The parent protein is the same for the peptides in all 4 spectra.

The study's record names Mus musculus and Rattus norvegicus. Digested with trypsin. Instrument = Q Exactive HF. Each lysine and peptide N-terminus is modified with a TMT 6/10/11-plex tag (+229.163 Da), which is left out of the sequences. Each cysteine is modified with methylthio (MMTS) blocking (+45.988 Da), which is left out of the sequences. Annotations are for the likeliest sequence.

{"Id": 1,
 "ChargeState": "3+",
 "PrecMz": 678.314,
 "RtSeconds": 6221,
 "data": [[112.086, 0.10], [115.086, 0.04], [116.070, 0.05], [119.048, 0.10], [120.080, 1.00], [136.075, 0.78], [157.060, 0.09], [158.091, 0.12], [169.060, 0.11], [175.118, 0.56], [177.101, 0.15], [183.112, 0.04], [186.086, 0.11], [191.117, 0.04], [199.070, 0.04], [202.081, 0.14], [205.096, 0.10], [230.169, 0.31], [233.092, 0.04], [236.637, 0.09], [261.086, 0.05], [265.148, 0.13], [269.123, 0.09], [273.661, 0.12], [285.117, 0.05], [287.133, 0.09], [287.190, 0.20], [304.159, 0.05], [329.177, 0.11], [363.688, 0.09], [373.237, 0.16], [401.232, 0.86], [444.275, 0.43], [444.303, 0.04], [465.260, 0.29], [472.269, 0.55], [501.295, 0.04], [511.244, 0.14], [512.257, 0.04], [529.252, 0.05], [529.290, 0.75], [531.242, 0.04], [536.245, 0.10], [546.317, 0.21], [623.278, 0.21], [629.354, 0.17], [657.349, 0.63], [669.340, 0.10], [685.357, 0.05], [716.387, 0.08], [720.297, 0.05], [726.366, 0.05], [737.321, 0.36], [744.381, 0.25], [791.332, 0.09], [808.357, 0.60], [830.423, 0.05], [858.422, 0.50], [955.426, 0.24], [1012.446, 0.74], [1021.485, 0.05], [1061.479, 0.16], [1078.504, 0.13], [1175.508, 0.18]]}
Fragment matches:
* 175.12 = y1 +R
* 304.16 = y2 +E
* 536.25 = y4 +TM
* 623.28 = y5 +S
* 737.32 = y6 +N
* 808.36 = y7 +A
* 955.43 = y8 +F
* 1012.45 = y9 +G
* 1175.51 = y10 +Y
* 287.19 = b1 +G
* 401.23 = b2 +N
* 472.27 = b3 +A
* 529.29 = b4 +G
* 657.35 = b5 +Q
* 744.38 = b6 +S
* 858.42 = b7 +N
* 1021.49 = b8 +Y
* 1078.50 = b9 +G
* 158.09 = y1-NH3
* 287.13 = y2-NH3
* 720.30 = y6-NH3
* 791.33 = y7-NH3
* 726.37 = b6-H2O
* 1061.48 = b9-NH3
* 373.24 = a2
* 444.28 = a3
* 501.30 = a4
* 629.35 = a5
* 716.39 = a6
* 830.42 = a7
* 177.10 = internal GF-CO
* 186.09 = internal NA
* 202.08 = internal SN
* 205.10 = internal GF
* 233.09 = internal TM
* 261.09 = internal ME
* 112.09 = imm R-NH3
* 120.08 = imm F
* 136.08 = imm Y
* 230.17 = intact tag
Candidate: GNAGQSNYGFANSTMER, high, 99%

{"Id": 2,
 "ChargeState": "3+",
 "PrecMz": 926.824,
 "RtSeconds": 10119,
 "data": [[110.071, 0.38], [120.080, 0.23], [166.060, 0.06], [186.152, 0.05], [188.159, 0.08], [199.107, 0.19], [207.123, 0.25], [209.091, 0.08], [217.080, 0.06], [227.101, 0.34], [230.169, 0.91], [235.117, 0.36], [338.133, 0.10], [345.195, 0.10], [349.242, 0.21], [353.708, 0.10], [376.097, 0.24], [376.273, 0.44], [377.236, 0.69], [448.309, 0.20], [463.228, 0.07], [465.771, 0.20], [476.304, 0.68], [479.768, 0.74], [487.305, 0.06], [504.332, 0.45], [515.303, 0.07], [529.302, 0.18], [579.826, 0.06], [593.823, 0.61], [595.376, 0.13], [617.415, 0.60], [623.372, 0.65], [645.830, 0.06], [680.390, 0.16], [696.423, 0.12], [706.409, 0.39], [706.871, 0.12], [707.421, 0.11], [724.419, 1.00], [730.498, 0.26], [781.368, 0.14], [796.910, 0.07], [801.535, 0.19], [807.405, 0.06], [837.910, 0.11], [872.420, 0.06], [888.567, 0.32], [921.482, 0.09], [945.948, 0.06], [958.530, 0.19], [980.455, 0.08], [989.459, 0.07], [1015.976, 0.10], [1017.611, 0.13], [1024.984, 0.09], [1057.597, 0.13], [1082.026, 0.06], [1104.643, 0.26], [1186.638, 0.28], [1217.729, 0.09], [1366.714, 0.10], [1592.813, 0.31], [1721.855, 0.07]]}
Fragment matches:
* 376.27 = y1 +K
* 504.33 = y2 +Q
* 617.42 = y3 +L
* 730.50 = y4 +I
* 801.54 = y5 +A
* 888.57 = y6 +S
* 1017.61 = y7 +E
* 1104.64 = y8 +S
* 1217.73 = y9 +L
* 1366.71 = y10 +C
* 1592.81 = y12 +PE
* 796.91 = y12++
* 1721.86 = y13 +E
* 377.24 = b1 +F
* 476.30 = b2 +V
* 623.37 = b3 +F
* 724.42 = b4 +T
* 958.53 = b6 +PH
* 479.77 = b6++
* 1057.60 = b7 +V
* 529.30 = b7++
* 1186.64 = b8 +E
* 593.82 = b8++
* 706.87 = b10++ +PE
* 781.37 = b11++ +C
* 837.91 = b12++ +L
* 945.95 = b14++ +SE
* 989.46 = b15++ +S
* 1024.98 = b16++ +A
* 487.31 = y2-NH3
* 706.41 = b4-H2O
* 872.42 = b13-H2O++
* 980.46 = b15-H2O++
* 1015.98 = b16-H2O++
* 349.24 = a1
* 448.31 = a2
* 595.38 = a3
* 696.42 = a4
* 199.11 = internal TP
* 207.12 = internal PH-CO
* 209.09 = internal EP-H2O
* 217.08 = internal SE
* 227.10 = internal EP
* 235.12 = internal PH
* 376.10 = internal PEC
* 463.23 = internal PHVE
* 110.07 = imm H
* 120.08 = imm F
* 230.17 = intact tag
Candidate: FVFTPHVEPECLSESAILQK, high, 99%

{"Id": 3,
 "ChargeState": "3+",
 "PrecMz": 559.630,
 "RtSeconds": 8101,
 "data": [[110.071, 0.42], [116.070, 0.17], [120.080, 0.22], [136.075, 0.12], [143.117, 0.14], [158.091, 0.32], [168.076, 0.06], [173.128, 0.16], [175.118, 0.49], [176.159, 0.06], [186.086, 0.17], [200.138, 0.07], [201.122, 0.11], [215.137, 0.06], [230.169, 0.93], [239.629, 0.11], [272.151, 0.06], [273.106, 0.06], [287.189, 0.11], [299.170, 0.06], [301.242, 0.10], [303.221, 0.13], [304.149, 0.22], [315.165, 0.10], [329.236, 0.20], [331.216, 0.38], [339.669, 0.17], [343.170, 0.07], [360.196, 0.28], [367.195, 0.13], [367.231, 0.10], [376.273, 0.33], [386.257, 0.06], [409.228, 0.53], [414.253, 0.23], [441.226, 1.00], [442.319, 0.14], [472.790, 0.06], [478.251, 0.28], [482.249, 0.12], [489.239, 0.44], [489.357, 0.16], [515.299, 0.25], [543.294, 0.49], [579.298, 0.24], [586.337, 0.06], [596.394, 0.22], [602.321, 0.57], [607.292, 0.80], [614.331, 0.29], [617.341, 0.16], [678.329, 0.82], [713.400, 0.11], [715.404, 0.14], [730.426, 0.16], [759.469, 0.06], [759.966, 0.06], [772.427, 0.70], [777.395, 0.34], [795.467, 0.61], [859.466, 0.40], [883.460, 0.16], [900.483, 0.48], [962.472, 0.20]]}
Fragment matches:
* 175.12 = y1 +R
* 360.20 = y3 +QG
* 489.24 = y4 +E
* 602.32 = y5 +L
* 715.40 = y6 +L
* 772.43 = y7 +G
* 900.48 = y8 +Q
* 331.22 = b1 +T
* 478.25 = b2 +M(+15.99)
* 607.29 = b3 +E
* 678.33 = b4 +A
* 777.40 = b5 +V
* 962.47 = b7 +QG
* 158.09 = y1-NH3
* 343.17 = y3-NH3
* 883.46 = y8-NH3
* 414.25 = b2-CH4SO
* 543.29 = b3-CH4SO
* 614.33 = b4-CH4SO
* 713.40 = b5-CH4SO
* 303.22 = a1
* 579.30 = a3
* 186.09 = internal QG
* 299.17 = internal AVQ
* 230.17 = intact tag
Candidate: TM(+15.99)EAVQGLLEQGR, high, 99%

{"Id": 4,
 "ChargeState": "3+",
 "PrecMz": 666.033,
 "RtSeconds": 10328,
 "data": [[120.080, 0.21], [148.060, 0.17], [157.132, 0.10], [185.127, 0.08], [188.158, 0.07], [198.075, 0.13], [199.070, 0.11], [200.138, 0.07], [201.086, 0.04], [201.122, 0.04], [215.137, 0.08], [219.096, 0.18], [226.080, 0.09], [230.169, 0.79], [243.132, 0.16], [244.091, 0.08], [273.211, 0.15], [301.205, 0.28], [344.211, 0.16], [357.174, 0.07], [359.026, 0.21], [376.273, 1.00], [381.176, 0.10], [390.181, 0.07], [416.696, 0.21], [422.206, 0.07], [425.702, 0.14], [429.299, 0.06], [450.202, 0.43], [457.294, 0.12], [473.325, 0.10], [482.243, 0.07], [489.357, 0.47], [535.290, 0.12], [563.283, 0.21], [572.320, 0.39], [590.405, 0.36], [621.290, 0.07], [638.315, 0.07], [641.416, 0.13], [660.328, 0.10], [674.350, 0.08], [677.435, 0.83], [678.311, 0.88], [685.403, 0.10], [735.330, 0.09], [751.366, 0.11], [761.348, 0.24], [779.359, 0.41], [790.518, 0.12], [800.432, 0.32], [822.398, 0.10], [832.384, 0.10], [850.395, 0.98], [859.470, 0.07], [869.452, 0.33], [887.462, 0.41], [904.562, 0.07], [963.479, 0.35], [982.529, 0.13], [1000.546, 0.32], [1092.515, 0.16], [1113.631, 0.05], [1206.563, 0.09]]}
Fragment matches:
* 376.27 = y1 +K
* 489.36 = y2 +L
* 590.41 = y3 +T
* 677.44 = y4 +S
* 790.52 = y5 +L
* 904.56 = y6 +N
* 301.21 = b1 +A
* 450.20 = b2 +C
* 563.28 = b3 +I
* 678.31 = b4 +D
* 779.36 = b5 +T
* 850.40 = b6 +A
* 963.48 = b7 +L
* 1092.52 = b8 +E
* 1206.56 = b9 +N
* 761.35 = b5-H2O
* 832.38 = b6-H2O
* 273.21 = a1
* 422.21 = a2
* 535.29 = a3
* 751.37 = a5
* 822.40 = a6
* 157.13 = internal AL-CO
* 185.13 = internal AL
* 201.12 = internal LS
* 215.14 = internal TL
* 226.08 = internal EN-H2O
* 243.13 = internal LE
* 244.09 = internal EN
* 357.17 = internal LEN
* 230.17 = intact tag
Candidate: ACIDTALENLSTLK, high, 99%

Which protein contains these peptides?
Fatty acid synthase (Fasn, P12785, Rattus norvegicus).